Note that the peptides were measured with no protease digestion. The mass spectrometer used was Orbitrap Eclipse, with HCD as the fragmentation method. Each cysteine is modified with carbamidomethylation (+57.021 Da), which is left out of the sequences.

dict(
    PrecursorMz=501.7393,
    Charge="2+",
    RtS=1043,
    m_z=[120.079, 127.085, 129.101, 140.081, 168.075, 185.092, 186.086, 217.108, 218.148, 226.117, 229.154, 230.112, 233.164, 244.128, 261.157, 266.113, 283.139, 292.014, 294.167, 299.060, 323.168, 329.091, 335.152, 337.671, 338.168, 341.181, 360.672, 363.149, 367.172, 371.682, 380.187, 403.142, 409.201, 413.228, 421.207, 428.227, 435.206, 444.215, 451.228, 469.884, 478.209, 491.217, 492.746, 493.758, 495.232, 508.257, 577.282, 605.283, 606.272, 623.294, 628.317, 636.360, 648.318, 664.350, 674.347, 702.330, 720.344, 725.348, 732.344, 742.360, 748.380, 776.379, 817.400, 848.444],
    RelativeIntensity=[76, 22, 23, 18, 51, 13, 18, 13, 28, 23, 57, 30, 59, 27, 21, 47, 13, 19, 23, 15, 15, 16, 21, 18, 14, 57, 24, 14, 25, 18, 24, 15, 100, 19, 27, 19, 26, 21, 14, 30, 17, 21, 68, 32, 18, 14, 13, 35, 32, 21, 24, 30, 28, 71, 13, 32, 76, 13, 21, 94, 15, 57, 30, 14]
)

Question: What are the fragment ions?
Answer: [(367.172, "y(4)"), (495.232, "y(5)"), (623.294, "y(6)"), (720.344, "y(7)"), (360.672, "y(7)++"), (817.400, "y(8)"), (409.201, "y(8)++"), (186.086, "b(2)"), (283.139, "b(3)"), (380.187, "b(4)"), (508.257, "b(5)"), (444.215, "b(9)++"), (478.209, "y(5)-NH3"), (606.272, "y(6)-NH3"), (168.075, "b(2)-H2O"), (266.113, "b(3)-NH3"), (491.217, "b(5)-NH3"), (732.344, "b(8)-H2O"), (435.206, "b(9)-H2O++"), (451.228, "internal PPQQ"), (605.283, "internal PQQGGH")]

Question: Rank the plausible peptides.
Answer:
  QGPPQQGGHP, 0.99

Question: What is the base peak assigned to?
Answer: Ion y(8)++ is the peak at m/z 409.201: the last 8 residues (PPQQGGHP), charge 2+.

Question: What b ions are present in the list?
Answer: b2, b3, b4, b5 and b9.

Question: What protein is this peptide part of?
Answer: Salivary acidic proline-rich phosphoprotein 1/2 (PRH1, P02810), residues 92 to 101.

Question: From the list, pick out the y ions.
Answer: y4, y5, y6, y7 and y8.